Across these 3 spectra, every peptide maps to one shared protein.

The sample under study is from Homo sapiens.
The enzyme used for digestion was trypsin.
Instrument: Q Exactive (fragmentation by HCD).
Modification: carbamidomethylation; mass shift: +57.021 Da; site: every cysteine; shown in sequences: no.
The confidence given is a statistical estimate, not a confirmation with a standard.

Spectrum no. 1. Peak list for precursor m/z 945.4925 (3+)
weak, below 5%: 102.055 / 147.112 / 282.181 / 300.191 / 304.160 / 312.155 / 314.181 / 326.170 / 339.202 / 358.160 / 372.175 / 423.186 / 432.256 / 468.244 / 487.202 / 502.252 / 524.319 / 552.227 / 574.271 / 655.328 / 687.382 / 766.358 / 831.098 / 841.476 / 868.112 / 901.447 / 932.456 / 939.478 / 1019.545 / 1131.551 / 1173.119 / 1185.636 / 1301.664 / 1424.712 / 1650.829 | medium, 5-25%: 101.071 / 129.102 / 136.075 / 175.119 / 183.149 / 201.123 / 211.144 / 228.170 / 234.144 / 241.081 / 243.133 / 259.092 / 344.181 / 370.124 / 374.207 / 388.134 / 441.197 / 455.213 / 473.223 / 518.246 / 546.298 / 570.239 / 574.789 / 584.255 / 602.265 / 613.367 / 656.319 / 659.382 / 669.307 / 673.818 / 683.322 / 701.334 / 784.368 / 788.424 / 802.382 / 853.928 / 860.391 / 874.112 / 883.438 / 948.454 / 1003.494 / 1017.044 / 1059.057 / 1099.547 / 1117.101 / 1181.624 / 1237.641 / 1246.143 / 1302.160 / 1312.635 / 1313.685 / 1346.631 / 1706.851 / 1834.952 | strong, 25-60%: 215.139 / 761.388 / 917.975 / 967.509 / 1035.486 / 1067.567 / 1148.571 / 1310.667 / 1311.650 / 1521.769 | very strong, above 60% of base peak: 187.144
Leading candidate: TLEEEVTVVKGQPLYLSCELNKER (confident)
Interpreted peaks:
* 101.071 = immonium Q
* 102.055 = immonium E
* 136.075 = immonium Y
* 175.119 = y1+
* 183.149 = internal PL-CO
* 187.144 = a2+
* 201.123 = internal VT
* 211.144 = internal PL
* 215.139 = b2+
* 228.170 = internal VK
* 241.081 = internal EE-H2O
* 243.133 = internal LE
* 259.092 = internal EE
* 282.181 = internal VTV-H2O
* 300.191 = internal VTV
* 304.160 = y2+
* 314.181 = internal KGQ
* 326.170 = b3-H2O+
* 339.202 = internal QPL
* 344.181 = b3+
* 358.160 = internal EEV
* 370.124 = internal EEE-H2O
* 372.175 = internal LEE
* 374.207 = internal PLY
* 388.134 = internal EEE
* 432.256 = y3+
* 455.213 = b4-H2O+
* 473.223 = b4+
* 487.202 = internal EEEV
* 518.246 = y8++
* 546.298 = y4+
* 574.271 = a5+
* 574.789 = y9++
* 584.255 = b5-H2O+
* 602.265 = b5+
* 656.319 = y10++
* 659.382 = y5+
* 683.322 = b6-H2O+
* 701.334 = b6+
* 761.388 = y12++
* 784.368 = b7-H2O+
* 788.424 = y6+
* 802.382 = b7+
* 831.098 = y21+++
* 853.928 = y14++
* 874.112 = y22+++
* 883.438 = b8-H2O+
* 901.447 = b8+
* 917.975 = y15++
* 939.478 = precursor-H2O+++
* 948.454 = y7+
* 967.509 = y16++
* 1017.044 = y17++
* 1035.486 = y8+
* 1059.057 = y18-NH3++
* 1067.567 = y18++
* 1117.101 = y19++
* 1131.551 = y9-NH3+
* 1148.571 = y9+
* 1173.119 = y20-NH3++
* 1181.624 = y20++
* 1185.636 = b11+
* 1237.641 = y21-NH3++
* 1246.143 = y21++
* 1301.664 = y22-H2O++
* 1302.160 = y22-NH3++
* 1310.667 = y22++
* 1313.685 = b12+
* 1424.712 = y11+
* 1521.769 = y12+
* 1706.851 = y14+
* 1834.952 = y15+

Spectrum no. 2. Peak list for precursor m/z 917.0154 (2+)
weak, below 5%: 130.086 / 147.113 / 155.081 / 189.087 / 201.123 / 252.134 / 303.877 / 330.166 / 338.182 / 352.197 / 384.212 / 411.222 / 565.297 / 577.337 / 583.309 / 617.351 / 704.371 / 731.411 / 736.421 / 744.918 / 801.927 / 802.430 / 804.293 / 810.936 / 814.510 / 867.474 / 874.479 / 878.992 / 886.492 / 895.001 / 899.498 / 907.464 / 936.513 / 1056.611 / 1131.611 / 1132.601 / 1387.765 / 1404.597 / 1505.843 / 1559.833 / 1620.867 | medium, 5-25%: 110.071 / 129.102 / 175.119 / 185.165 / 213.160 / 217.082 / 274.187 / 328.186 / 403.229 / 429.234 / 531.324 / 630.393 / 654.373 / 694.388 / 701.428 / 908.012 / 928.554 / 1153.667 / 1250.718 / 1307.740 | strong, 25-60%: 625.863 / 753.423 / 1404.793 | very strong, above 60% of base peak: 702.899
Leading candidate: VLDTPGPPQNLAVKEVR (confident)
Interpreted peaks:
* 155.081 = internal PG
* 175.119 = y1+
* 185.165 = a2+
* 189.087 = internal DT-CO
* 213.160 = b2+
* 217.082 = internal DT
* 252.134 = internal PGP
* 274.187 = y2+
* 328.186 = b3+
* 330.166 = internal LDT
* 403.229 = y3+
* 411.222 = b4-H2O+
* 429.234 = b4+
* 531.324 = y4+
* 565.297 = b6-H2O+
* 577.337 = y10++
* 583.309 = b6+
* 617.351 = y11-NH3++
* 625.863 = y11++
* 630.393 = y5+
* 654.373 = y12++
* 694.388 = y13-NH3++
* 701.428 = y6+
* 702.899 = y13++
* 753.423 = y14++
* 801.927 = y15-H2O++
* 802.430 = y15-NH3++
* 810.936 = y15++
* 814.510 = y7+
* 867.474 = y16++
* 908.012 = precursor-H2O++
* 928.554 = y8+
* 1056.611 = y9+
* 1132.601 = b11+
* 1153.667 = y10+
* 1250.718 = y11+
* 1307.740 = y12+
* 1387.765 = y13-NH3+
* 1404.793 = y13+
* 1505.843 = y14+
* 1559.833 = b15+
* 1620.867 = y15+

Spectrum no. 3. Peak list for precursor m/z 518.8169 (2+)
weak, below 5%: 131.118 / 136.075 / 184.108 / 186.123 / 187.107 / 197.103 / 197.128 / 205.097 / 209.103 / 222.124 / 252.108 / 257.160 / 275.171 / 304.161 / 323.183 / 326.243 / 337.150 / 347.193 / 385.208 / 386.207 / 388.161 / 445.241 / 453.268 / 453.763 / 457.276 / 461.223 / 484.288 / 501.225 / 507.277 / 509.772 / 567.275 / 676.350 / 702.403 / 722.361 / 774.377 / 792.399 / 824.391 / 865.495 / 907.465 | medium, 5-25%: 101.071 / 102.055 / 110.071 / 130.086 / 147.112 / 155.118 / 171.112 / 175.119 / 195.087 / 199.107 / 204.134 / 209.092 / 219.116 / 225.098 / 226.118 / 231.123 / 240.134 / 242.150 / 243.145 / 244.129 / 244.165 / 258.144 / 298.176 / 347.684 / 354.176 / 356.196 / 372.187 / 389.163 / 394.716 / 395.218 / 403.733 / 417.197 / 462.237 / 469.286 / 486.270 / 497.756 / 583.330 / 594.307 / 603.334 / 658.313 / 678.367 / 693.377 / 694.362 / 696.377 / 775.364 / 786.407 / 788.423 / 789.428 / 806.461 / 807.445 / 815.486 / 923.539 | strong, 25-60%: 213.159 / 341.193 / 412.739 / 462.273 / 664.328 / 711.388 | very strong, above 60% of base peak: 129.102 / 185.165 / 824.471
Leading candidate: IVLQNKHGK (confident)
Interpreted peaks:
* 101.071 = immonium Q
* 110.071 = immonium H
* 129.102 = y1-H2O+
* 130.086 = y1-NH3+
* 147.112 = y1+
* 185.165 = a2+
* 186.123 = y2-H2O+
* 187.107 = y2-NH3+
* 195.087 = internal HG
* 204.134 = y2+
* 213.159 = b2+
* 242.150 = internal LQ
* 243.145 = internal NK
* 323.183 = y3-H2O+
* 326.243 = b3+
* 341.193 = y3+
* 347.684 = y6-NH3++
* 356.196 = y6++
* 412.739 = y7++
* 453.763 = y8-NH3++
* 462.273 = y8++
* 469.286 = y4+
* 484.288 = internal LQNK
* 583.330 = y5+
* 694.362 = y6-NH3+
* 711.388 = y6+
* 807.445 = y7-NH3+
* 815.486 = b7-H2O+
* 824.471 = y7+
* 923.539 = y8+

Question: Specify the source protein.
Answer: Titin (TTN, Q8WZ42).